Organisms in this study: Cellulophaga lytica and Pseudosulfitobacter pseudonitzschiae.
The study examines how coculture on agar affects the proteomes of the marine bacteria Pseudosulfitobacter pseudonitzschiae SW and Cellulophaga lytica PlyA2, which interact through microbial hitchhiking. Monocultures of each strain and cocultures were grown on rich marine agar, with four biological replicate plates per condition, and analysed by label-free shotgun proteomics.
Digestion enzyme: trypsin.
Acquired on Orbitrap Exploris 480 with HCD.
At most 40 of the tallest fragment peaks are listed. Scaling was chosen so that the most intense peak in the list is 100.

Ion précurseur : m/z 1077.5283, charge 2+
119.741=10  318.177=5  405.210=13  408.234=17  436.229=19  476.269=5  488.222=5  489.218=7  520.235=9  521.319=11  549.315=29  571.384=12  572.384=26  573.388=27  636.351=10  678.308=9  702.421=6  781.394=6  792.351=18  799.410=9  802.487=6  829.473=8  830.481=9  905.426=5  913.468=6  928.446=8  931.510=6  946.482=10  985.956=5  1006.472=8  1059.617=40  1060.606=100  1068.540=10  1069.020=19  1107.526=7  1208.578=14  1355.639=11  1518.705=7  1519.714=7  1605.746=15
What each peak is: 318.18 is y3 | 405.21 is y4 | 408.23 is a4 | 436.23 is b4 | 520.24 is y5 | 521.32 is a5 | 549.32 is b5 | 636.35 is b6 | 678.31 is y7 | 781.39 is b7-H2O | 792.35 is y8 | 799.41 is b7 | 905.43 is y9 | 928.45 is y17^2+ | 946.48 is b8 | 1006.47 is y10 | 1068.54 is precursor-H2O^2+ | 1069.02 is precursor-NH3^2+ | 1107.53 is y11 | 1208.58 is y12 | 1355.64 is y13 | 1518.71 is y14 | 1519.71 is y14 iso1 | 1605.75 is y15
What it could be: {"LANHLSYFTTTINSADSNGK": "99%"}
Chemical formula: C93H144N26O33
Explained intensity: 50%
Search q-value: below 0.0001